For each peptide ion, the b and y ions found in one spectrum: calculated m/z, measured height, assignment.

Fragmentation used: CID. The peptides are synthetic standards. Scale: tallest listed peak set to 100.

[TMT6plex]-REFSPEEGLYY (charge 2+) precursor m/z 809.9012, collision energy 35
345.145 Th / 8.0 = y2
386.271 Th / 3.0 = b1
423.737 Th / 1.0 = b5^2
488.258 Th / 16.0 = b6^2
515.250 Th / 3.0 = y4
581.291 Th / 58.0 = b8^2
637.833 Th / 100.0 = b9^2
644.293 Th / 1.0 = y5
662.382 Th / 5.0 = b3
719.364 Th / 87.0 = b10^2
749.414 Th / 9.0 = b4
870.388 Th / 6.0 = y7
957.420 Th / 2.0 = y8
975.510 Th / 12.0 = b6
1104.488 Th / 10.0 = y9
1161.574 Th / 14.0 = b8
1274.658 Th / 26.0 = b9
1437.721 Th / 2.0 = b10

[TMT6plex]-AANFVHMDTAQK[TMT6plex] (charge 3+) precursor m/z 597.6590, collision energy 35
372.244 Th / 1.0 = b2
376.276 Th / 25.0 = y1
435.245 Th / 89.0 = b6^2
461.747 Th / 2.0 = y6^2
486.287 Th / 15.0 = b3
500.765 Th / 21.0 = b7^2
504.334 Th / 51.0 = y2
530.276 Th / 45.0 = y7^2
558.279 Th / 89.0 = b8^2
575.371 Th / 35.0 = y3
579.811 Th / 5.0 = y8^2
608.803 Th / 18.0 = b9^2
633.356 Th / 31.0 = b4
644.321 Th / 20.0 = b10^2
653.345 Th / 6.0 = y9^2
676.419 Th / 40.0 = y4
708.351 Th / 23.0 = b11^2
710.366 Th / 1.0 = y10^2
732.424 Th / 100.0 = b5
745.885 Th / 2.0 = y11^2
791.446 Th / 56.0 = y5
869.483 Th / 10.0 = b6
922.487 Th / 41.0 = y6
1059.545 Th / 5.0 = y7

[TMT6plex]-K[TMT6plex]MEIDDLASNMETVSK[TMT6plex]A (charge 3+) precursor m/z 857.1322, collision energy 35
294.218 Th / 1.0 = b1^2
359.738 Th / 2.1 = b2^2
424.259 Th / 8.2 = b3^2
432.255 Th / 2.1 = y6^2
447.313 Th / 10.3 = y2
480.801 Th / 3.1 = b4^2
534.345 Th / 52.6 = y3
538.315 Th / 48.5 = b5^2
587.428 Th / 6.2 = b1
595.828 Th / 100.0 = b6^2
598.313 Th / 2.1 = y9^2
633.413 Th / 25.8 = y4
652.370 Th / 39.2 = b7^2
687.889 Th / 59.8 = b8^2
690.374 Th / 2.1 = y11^2
718.469 Th / 7.2 = b2
731.405 Th / 29.9 = b9^2
734.461 Th / 47.4 = y5
747.887 Th / 5.2 = y12^2
788.426 Th / 70.1 = b10^2
805.401 Th / 5.2 = y13^2
847.511 Th / 9.3 = b3
863.504 Th / 16.5 = y6
918.468 Th / 47.4 = b12^2
926.464 Th / 3.1 = y15^2
960.595 Th / 49.5 = b4
968.992 Th / 41.2 = b13^2
994.544 Th / 17.5 = y7
1018.526 Th / 29.9 = b14^2
1062.042 Th / 17.5 = b15^2
1075.622 Th / 9.3 = b5
1108.587 Th / 13.4 = y8
1190.649 Th / 8.2 = b6
1195.619 Th / 16.5 = y9
1266.656 Th / 7.2 = y10
1303.733 Th / 5.2 = b7
1374.770 Th / 7.2 = b8
1379.740 Th / 8.2 = y11
1461.802 Th / 2.1 = b9
1494.767 Th / 6.2 = y12

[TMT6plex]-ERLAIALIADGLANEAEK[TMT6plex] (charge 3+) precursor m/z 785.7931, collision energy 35
314.703 Th / 1.0 = b3^2
359.213 Th / 1.0 = b1
376.276 Th / 15.0 = y1
406.763 Th / 1.0 = b5^2
442.282 Th / 3.0 = b6^2
498.824 Th / 13.0 = b7^2
505.318 Th / 22.0 = y2
555.366 Th / 22.0 = b8^2
576.355 Th / 37.0 = y3
590.884 Th / 21.0 = b9^2
623.827 Th / 2.0 = y10^2
648.398 Th / 100.0 = b10^2
676.909 Th / 41.0 = b11^2
680.370 Th / 1.0 = y11^2
705.398 Th / 15.0 = y4
733.451 Th / 48.0 = b12^2
768.969 Th / 48.0 = b13^2
812.519 Th / 2.0 = b5
819.441 Th / 38.0 = y5
825.991 Th / 34.0 = b14^2
883.556 Th / 2.0 = b6
890.478 Th / 85.0 = y6
926.031 Th / 17.0 = b16^2
990.552 Th / 21.0 = b17^2
996.640 Th / 5.0 = b7
999.083 Th / 1.0 = y17^2
1003.562 Th / 3.0 = y7
1060.584 Th / 22.0 = y8
1109.724 Th / 6.0 = b8
1175.611 Th / 6.0 = y9
1180.761 Th / 3.0 = b9
1246.648 Th / 7.0 = y10
1295.788 Th / 6.0 = b10
1352.810 Th / 4.0 = b11
1359.732 Th / 2.0 = y11
1465.894 Th / 2.0 = b12
1536.931 Th / 2.0 = b13

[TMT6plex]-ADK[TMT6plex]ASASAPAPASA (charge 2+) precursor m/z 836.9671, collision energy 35
345.177 Th / 20.0 = y4
416.234 Th / 9.0 = b2
513.267 Th / 18.0 = y6
545.319 Th / 9.0 = b7^2
580.837 Th / 29.0 = b8^2
584.304 Th / 4.0 = y7
629.354 Th / 19.0 = y12^2
664.882 Th / 100.0 = b10^2
671.336 Th / 1.0 = y8
713.409 Th / 8.0 = b11^2
748.927 Th / 39.0 = b12^2
773.492 Th / 3.0 = b3
792.443 Th / 30.0 = b13^2
844.529 Th / 2.0 = b4
931.561 Th / 3.0 = b5
1002.598 Th / 9.0 = b6
1089.630 Th / 14.0 = b7
1160.668 Th / 61.0 = b8
1257.720 Th / 10.0 = b9
1328.757 Th / 36.0 = b10
1372.727 Th / 1.0 = y13

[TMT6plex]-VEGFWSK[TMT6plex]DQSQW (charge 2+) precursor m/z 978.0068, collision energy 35
329.239 Th / 7.0 = b1
458.281 Th / 18.0 = b2
515.303 Th / 7.0 = b3
548.246 Th / 2.0 = y4
646.874 Th / 8.0 = b7^2
647.325 Th / 3.0 = y8^2
662.371 Th / 15.0 = b4
663.273 Th / 3.0 = y5
704.387 Th / 100.0 = b8^2
768.417 Th / 25.0 = b9^2
811.933 Th / 23.0 = b10^2
813.891 Th / 2.0 = y11^2
848.450 Th / 12.0 = b5
875.962 Th / 56.0 = b11^2
935.482 Th / 6.0 = b6
1020.531 Th / 7.0 = y6
1107.563 Th / 19.0 = y7
1292.740 Th / 5.0 = b7
1293.642 Th / 17.0 = y8
1407.767 Th / 13.0 = b8
1440.711 Th / 4.0 = y9
1497.732 Th / 19.0 = y10
1535.826 Th / 2.0 = b9
1622.858 Th / 1.0 = b10
1626.775 Th / 11.0 = y11

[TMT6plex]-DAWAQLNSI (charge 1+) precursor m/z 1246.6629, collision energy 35
416.234 Th / 12.0 = b2
574.320 Th / 13.0 = y5
602.314 Th / 38.0 = b3
645.357 Th / 4.0 = y6
673.351 Th / 41.0 = b4
801.409 Th / 100.0 = b5
831.436 Th / 2.0 = y7
902.473 Th / 3.0 = y8
914.493 Th / 80.0 = b6
1028.536 Th / 74.0 = b7
1115.568 Th / 51.0 = b8